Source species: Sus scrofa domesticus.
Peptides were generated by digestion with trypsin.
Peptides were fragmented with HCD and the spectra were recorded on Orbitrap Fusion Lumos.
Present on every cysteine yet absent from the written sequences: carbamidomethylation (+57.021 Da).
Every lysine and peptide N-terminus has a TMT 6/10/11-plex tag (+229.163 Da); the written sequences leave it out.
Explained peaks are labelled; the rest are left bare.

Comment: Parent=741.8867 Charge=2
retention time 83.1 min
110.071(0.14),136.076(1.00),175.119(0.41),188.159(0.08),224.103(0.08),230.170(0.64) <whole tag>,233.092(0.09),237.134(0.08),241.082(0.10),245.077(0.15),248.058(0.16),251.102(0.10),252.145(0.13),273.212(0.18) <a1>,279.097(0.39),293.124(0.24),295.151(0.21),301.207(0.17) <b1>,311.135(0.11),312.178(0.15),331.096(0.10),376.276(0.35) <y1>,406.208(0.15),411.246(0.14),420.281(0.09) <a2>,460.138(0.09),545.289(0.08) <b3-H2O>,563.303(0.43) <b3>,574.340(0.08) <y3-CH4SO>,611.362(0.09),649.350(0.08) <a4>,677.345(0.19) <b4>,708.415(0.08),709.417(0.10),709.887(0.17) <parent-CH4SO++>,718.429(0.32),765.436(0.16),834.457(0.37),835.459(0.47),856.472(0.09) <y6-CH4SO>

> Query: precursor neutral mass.
1481.759 Da. Working: subtract the proton mass 1.00728 from the m/z, then multiply by 2.

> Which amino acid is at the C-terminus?
The residue is lysine (K).

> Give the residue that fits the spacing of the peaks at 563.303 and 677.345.
That is a gap of 114.042, so it matches asparagine (N) (residue mass 114.043).

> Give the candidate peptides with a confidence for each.
AFDNPAM[+15.9949]DK
Confidence: 0.99

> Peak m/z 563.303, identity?
m/z 563.303 = b3; the first 3 residues (AFD), charge 1+.

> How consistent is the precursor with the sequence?
From the calculated m/z, 741.8868, an error of -0.1 ppm follows.

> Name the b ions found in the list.
b1, b3 and b4.